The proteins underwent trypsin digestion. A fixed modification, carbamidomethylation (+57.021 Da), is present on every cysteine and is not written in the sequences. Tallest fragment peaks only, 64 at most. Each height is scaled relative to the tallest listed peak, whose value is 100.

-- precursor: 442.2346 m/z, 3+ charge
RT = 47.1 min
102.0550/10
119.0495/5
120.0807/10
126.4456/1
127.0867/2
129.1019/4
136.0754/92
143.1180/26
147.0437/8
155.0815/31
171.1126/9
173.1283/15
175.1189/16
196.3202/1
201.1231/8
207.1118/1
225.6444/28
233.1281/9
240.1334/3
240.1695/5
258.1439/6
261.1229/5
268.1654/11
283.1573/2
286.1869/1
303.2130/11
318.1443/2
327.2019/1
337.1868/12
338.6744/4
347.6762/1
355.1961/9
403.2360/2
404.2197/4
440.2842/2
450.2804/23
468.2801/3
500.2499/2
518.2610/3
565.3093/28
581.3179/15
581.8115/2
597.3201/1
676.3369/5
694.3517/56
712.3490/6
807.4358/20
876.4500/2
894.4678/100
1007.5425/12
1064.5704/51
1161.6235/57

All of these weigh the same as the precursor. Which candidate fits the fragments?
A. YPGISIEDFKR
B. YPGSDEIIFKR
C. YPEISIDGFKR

Chosen: A (YPGISIEDFKR).

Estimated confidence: 99%
Identified fragments:
y1: 175.1189
y2: 303.2130
y3: 450.2804
y3 2+: 225.6444
y4: 565.3093
y4 2+: 283.1573
y5: 694.3517
y5 2+: 347.6762
y6: 807.4358
y6 2+: 404.2197
y7: 894.4678
y8: 1007.5425
y9: 1064.5704
y10: 1161.6235
y10 2+: 581.3179
b2: 261.1229
b3: 318.1443
b5: 518.2610
y2-NH3: 286.1869
y5-H2O: 676.3369
y5-H2O 2+: 338.6744
y7-H2O: 876.4500
b5-H2O: 500.2499
a2: 233.1281
internal-PG-CO: 127.0867
internal-GI-CO: 143.1180
internal-PG: 155.0815
internal-GI: 171.1126
internal-IS-CO: 173.1283
internal-IS: 201.1231
internal-GIS-H2O: 240.1334
internal-GIS: 258.1439
internal-PGI: 268.1654
internal-PGIS: 355.1961
internal-PGISI: 468.2801
internal-PGISIE: 597.3201
imm. E: 102.0550
imm. F: 120.0807
imm. Y: 136.0754